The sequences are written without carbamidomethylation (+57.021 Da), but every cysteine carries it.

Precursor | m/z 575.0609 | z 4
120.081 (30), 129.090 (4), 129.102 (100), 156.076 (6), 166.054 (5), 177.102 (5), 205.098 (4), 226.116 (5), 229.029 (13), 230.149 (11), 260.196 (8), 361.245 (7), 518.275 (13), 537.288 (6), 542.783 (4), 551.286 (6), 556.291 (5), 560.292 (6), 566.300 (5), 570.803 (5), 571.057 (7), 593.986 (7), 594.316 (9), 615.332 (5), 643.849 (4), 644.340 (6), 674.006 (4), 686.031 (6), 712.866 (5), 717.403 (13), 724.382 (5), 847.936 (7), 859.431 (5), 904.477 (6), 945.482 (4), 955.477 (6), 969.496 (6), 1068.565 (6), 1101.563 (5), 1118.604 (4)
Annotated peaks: y2 +KL (260.196), y3 +T (361.245), y7 (717.403), y10 +GFF (1068.565), b10 (1101.563), b10²⁺ (551.286), b11²⁺ +K (615.332), b12²⁺ +G (643.849), b16²⁺ (847.936), b17²⁺ +L (904.477), b2-NH3 (226.116), parent-NH3⁴⁺ (570.803), imm. F (120.081), parent-NH3⁴⁺ 13C (571.057)
Peptide matches:
* KNTSARTENVKGFFGGLETKL: 90%
PTMs: none
Chemical formula: C101H165N29O32
Calculated monoisotopic mass: 2296.2175 Da
Explained intensity: 31%
Backbone bonds with an ion: 8 of 20
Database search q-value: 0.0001
Source protein: Uncharacterized protein KIAA0513 (KIAA0513, O60268)
Species: Homo sapiens
Observed mass: 2296.214 Da
Order not shown by the fragments: K1-V10, K20-L21

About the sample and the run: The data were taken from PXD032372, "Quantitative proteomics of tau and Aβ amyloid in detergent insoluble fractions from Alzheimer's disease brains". The sample analysed here came from Homo sapiens. Recorded for this sample: material: frontal cortex; clinical group: Alzheimer's disease. The proteins underwent Lys-N digestion. The fragmentation method was HCD, and the measurements were made on Orbitrap Eclipse.